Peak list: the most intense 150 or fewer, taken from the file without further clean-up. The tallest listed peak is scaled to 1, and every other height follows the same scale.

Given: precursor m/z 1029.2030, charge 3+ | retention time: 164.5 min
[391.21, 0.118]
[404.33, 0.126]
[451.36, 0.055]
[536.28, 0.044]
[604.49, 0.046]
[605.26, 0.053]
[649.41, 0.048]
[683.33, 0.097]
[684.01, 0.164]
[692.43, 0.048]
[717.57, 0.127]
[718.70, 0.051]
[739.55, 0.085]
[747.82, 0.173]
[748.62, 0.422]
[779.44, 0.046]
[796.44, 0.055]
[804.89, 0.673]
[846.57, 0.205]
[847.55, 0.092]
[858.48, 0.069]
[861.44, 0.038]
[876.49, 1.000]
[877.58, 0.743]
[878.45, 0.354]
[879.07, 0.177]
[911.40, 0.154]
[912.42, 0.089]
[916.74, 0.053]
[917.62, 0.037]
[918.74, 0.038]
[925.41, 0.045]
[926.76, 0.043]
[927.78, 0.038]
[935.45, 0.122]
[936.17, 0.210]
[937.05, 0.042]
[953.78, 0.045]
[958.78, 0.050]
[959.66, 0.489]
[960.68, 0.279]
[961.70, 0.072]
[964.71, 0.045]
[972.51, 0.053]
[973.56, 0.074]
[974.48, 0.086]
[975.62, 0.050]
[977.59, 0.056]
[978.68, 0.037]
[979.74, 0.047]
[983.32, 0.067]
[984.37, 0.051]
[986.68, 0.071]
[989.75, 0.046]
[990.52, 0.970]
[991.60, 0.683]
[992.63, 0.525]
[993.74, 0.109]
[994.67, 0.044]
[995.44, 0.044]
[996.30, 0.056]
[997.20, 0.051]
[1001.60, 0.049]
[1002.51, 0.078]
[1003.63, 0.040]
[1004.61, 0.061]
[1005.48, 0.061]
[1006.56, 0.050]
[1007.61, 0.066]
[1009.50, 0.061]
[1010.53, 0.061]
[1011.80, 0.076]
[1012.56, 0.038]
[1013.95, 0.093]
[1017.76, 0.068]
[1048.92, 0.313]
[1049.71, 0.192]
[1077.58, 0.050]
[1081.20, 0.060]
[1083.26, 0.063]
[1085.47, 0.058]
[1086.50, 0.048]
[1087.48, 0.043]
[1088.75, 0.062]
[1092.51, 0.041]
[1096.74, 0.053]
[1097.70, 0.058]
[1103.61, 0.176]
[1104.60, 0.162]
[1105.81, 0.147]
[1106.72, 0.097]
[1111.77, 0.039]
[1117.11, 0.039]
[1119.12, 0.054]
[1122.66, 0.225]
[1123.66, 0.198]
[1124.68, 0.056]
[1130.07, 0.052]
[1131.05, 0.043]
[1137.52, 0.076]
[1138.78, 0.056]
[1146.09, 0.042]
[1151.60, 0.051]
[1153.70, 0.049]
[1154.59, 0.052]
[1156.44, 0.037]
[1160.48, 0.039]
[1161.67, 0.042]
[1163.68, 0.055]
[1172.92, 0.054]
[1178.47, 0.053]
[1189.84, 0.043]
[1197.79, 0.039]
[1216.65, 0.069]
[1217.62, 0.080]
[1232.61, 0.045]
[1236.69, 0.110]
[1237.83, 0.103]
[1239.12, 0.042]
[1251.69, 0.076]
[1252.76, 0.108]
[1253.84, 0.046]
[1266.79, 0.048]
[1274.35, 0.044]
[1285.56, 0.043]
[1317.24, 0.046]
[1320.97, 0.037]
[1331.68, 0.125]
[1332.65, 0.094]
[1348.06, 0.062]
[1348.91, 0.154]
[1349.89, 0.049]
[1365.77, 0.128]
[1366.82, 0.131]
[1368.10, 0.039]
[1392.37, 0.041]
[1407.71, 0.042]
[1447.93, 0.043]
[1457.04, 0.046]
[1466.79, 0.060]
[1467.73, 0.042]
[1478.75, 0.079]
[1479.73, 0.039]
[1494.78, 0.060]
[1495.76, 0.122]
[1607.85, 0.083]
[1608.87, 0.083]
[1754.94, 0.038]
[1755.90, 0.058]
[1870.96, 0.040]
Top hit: [+304.2071]-VSLLEIYNEELFDLLNPSSDVSER 99%
Mods: a TMTpro tag on the N-terminus
Theoretical neutral mass: 3084.5828 Da
Precursor error: +1.4 ppm
Cleavages seen: 19 of 23
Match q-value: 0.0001
Protein: Kinesin-like protein KIF11 (KIF11, P52732)
Position in protein: 158-181
Neutral mass: 3084.587 Da
Matched peaks:
876.49 y8
990.52 y9
991.60 y9 isotope
959.66 b6
1048.92 b15++
960.68 b6 isotope
1122.66 b7
846.57 b5
1123.66 b7 isotope
1103.61 y10
1366.82 b9 isotope
1365.77 b9
717.57 b4
404.33 b1
1331.68 y12
935.45 b13++
391.21 y3
1236.69 b8
1237.83 b8 isotope
1332.65 y12 isotope
847.55 b5 isotope
1607.85 b11
1608.87 b11 isotope
1478.75 y13
858.48 y8-H2O
1216.65 y11
1494.78 b10
796.44 y14++
605.26 y5
972.51 y9-H2O
718.70 b4 isotope
692.43 y6
604.49 b3
779.44 y7
1479.73 y13 isotope
1754.94 b12

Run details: The origin of the sample is Homo sapiens. HEK293T cells were subjected to Torin1 treatment or withdrawal of single amino acids, and newly synthesized proteins were labelled with azidohomoalanine, enriched on streptavidin and quantified by TMTpro 16plex. Recorded for this sample: strain: HEK293T; material: cultured cells; extract: AHA-labelled newly synthesized proteins, streptavidin enrichment. Protease for the digest: trypsin. The spectra come from Orbitrap Fusion Lumos, and fragmentation was by CID. Fragment masses are of low resolution, good to about 0.5 m/z.